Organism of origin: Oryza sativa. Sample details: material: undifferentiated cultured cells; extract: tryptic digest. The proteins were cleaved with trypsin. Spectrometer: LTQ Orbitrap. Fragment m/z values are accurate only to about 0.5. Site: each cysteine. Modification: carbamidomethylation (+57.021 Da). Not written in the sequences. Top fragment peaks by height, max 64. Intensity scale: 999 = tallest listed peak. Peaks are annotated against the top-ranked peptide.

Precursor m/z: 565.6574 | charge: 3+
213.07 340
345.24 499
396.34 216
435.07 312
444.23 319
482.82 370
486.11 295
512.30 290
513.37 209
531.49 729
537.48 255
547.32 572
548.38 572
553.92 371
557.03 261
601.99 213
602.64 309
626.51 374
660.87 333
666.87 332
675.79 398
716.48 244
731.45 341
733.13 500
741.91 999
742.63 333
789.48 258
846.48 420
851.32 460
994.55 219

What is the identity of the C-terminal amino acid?
The residue is arginine (R).

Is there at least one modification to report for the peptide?
No, none.

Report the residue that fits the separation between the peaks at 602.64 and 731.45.
Here the gap is 128.81, a match for glutamate (E) with its residue mass of 129.04.

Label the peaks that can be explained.
y3 (345.24), y4 (444.23), y5 (531.49), y6 (602.64), y7 (731.45), y13++ (660.87), y14++ (741.91), b2 (213.07), b8 (851.32), b9++ (482.82), b10++ (547.32), b12++ (626.51), b13++ (675.79), y15-H2O++ (789.48), b14-H2O++ (716.48)

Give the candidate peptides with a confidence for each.
- VLYAHPAVLEASVVAR | almost certain

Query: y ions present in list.
y3, y4, y5, y6, y7, y13 and y14.

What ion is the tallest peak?
m/z 741.91, ion y14++, the last 14 residues (YAHPAVLEASVVAR), charge 2+.

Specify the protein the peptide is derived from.
4-coumarate--CoA ligase (OsJ_10548, B9F7X4), residues 563 to 578 (not unique: other genes encoding it, 1).

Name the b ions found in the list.
b2, b8, b9, b10, b12 and b13.